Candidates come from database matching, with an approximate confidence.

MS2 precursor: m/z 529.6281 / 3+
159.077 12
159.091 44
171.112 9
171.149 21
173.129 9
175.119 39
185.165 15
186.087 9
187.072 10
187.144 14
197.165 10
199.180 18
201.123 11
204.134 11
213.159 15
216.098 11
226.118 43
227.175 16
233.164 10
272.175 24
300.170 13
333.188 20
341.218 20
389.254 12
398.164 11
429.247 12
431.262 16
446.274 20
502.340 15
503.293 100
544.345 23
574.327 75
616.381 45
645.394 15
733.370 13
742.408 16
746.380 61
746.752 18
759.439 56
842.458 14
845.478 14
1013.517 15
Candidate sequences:
#1 KFIIGGPQGDAGLTGR (prob. 0.99)
Mods: none | Elemental formula: C70H115N21O21 | Calculated mass: 1585.8576 Da | Error: +3.0 ppm | Intensity explained: 59% | Observed mass: 1585.862 Da | Termini: one end was not made by the enzyme | Order taken from the database: K1-I3, P7-Q8, G9-D10, T14-G15
Interpreted peaks:
- 159.077: TG internal
- 171.112: IG internal
- 175.119: y1+
- 186.087: QG internal
- 187.072: DA internal
- 199.180: II-CO internal
- 226.118: PQ internal
- 227.175: II internal
- 333.188: y3+
- 341.218: IIGG internal
- 389.254: b3+
- 398.164: PQGD internal
- 429.247: y4-NH3+
- 431.262: FIIG internal
- 446.274: y4+
- 502.340: b4+
- 503.293: y5+
- 574.327: y6+
- 616.381: b6+
- 746.380: y8+

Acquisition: Shipboard incubation experiments with natural coastal Antarctic phytoplankton communities tested whether zinc, iron and vitamin B12 limit growth. Seawater was amended with iron, zinc, B12, combinations, or the iron chelator desferrioxamine B, and the biomass was analysed by metaproteomics to detect zinc and iron stress proteins. Proteins were digested with trypsin. Spectra were acquired on Orbitrap Fusion.